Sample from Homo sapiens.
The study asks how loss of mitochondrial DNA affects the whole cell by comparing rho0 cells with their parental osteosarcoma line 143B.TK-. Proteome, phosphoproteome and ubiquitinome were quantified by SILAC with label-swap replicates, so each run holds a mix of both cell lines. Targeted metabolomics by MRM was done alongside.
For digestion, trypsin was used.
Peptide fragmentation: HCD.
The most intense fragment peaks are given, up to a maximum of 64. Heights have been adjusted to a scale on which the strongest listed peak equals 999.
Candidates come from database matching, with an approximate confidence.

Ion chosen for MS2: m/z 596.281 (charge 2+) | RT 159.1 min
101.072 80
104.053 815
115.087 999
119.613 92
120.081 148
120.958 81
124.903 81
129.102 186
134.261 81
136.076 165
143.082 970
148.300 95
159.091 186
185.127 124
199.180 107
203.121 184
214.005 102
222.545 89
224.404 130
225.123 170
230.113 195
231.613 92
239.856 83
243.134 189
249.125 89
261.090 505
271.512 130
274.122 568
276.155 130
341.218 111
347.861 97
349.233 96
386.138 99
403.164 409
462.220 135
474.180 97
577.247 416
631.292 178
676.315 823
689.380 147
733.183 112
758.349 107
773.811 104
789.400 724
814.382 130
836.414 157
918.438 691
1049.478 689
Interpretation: [Carbamyl]-VMEIVDADEK
P(correct): 99%
Mods: carbamylation on the N-terminus | Calculated mass: 1190.5489 Da | Species: Homo sapiens | Order not fixed by the main ion series: A7-D8, E9-K10
Fragment annotation: 115.087 [a1], 143.082 [b1], 676.315 [y6], 104.053 [Imm-M], 789.400 [y7], 918.438 [y8], 1049.478 [y9], 274.122 [b2], 261.090 [int(ME)], 577.247 [y5], 403.164 [b3], 243.134 [int(EI)], 129.102 [y1-H2O], 225.123 [int(EI-H2O)], 462.220 [y4], 276.155 [y2]